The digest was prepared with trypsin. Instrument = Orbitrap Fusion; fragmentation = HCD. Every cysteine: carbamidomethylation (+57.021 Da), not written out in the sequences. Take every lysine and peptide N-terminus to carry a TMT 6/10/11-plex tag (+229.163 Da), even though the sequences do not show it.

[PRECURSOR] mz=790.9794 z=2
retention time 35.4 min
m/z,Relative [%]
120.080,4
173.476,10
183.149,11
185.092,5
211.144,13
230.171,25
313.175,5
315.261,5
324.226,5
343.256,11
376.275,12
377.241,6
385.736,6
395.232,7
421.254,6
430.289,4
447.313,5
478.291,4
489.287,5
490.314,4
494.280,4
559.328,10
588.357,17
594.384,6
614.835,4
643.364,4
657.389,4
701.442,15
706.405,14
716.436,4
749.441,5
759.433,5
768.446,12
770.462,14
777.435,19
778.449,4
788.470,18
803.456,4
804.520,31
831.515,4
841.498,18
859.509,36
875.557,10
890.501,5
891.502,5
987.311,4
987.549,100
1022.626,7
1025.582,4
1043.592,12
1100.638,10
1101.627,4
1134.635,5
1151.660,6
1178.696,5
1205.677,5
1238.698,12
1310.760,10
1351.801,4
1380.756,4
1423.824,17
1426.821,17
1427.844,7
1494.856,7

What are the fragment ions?
376.275 y1+ +K
447.313 y2+ +A
594.384 y3+ +F
804.520 y5+ +PL
875.557 y6+ +A
1022.626 y7+ +F
1151.660 y8+ +E
1238.698 y9+ +S
343.256 b1+ +L
430.289 b2+ +S
559.328 b3+ +E
706.405 b4+ +F
777.435 b5+ +A
1134.635 b8+ +PLF
1205.677 b9+ +A
759.433 b5-H2O+
315.261 a1+
749.441 a5+
120.080 immonium F
230.171 intact tag

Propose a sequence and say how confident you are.
LSEFAPLFAK - near certain, 99%

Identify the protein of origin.
TOG domain-containing protein (CHLRE_03g149800v5, A0A2K3DVM6), residues 52 to 61.

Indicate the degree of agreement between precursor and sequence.
Expected m/z 790.9763; deviation +4.0 ppm.

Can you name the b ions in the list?
b1, b2, b3, b4, b5, b8 and b9.